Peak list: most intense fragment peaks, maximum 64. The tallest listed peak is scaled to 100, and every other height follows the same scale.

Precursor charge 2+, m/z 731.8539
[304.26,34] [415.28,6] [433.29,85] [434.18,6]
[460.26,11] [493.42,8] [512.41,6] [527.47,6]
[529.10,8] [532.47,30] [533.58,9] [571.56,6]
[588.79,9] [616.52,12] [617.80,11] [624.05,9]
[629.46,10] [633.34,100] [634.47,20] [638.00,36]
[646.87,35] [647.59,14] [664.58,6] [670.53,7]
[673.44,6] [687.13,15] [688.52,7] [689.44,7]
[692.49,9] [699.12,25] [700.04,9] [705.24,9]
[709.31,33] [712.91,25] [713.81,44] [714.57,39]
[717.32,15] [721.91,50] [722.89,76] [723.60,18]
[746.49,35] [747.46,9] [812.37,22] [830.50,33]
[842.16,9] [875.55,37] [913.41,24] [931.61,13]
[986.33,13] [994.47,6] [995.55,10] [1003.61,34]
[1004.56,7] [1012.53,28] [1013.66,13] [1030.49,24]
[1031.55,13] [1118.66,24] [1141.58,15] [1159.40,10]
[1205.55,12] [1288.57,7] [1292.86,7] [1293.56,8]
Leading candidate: VASSDQELTVEER (near certain)
Mods: none
Monoisotopic mass: 1461.6947 Da
Mass error: -1.0 ppm
Matched intensity: 60%
Bonds covered: 11 of 12
Species: Serendipita vermifera
Observed mass: 1461.693 Da
Identified fragments: y(2) = 304.26, y(3)-H2O = 415.28, y(3) = 433.29, y(3) 13C = 434.18, b(5) = 460.26, y(4) = 532.47, y(4) 13C = 533.58, y(5) = 633.34, y(5) 13C = 634.47, y(11)++ = 646.87, y(12)-H2O++ = 673.44, b(7) = 717.32, prec-H2O++ = 722.89, y(6) = 746.49, y(6) 13C = 747.46, b(8)-H2O = 812.37, b(8) = 830.50, y(7) = 875.55, b(9) = 931.61, y(8) = 1003.61, y(8) 13C = 1004.56, b(10)-H2O = 1012.53, b(10)-H2O 13C = 1013.66, b(10) = 1030.49, b(10) 13C = 1031.55, y(9) = 1118.66, b(11)-H2O = 1141.58, y(10) = 1205.55, b(12) = 1288.57, y(11) = 1292.86

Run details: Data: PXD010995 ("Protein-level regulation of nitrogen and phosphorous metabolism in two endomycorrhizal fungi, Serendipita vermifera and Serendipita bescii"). Sample: Serendipita vermifera MAFF 305830. The digesting enzyme was trypsin. Fragments were measured at unit resolution, so match them within 0.5 m/z.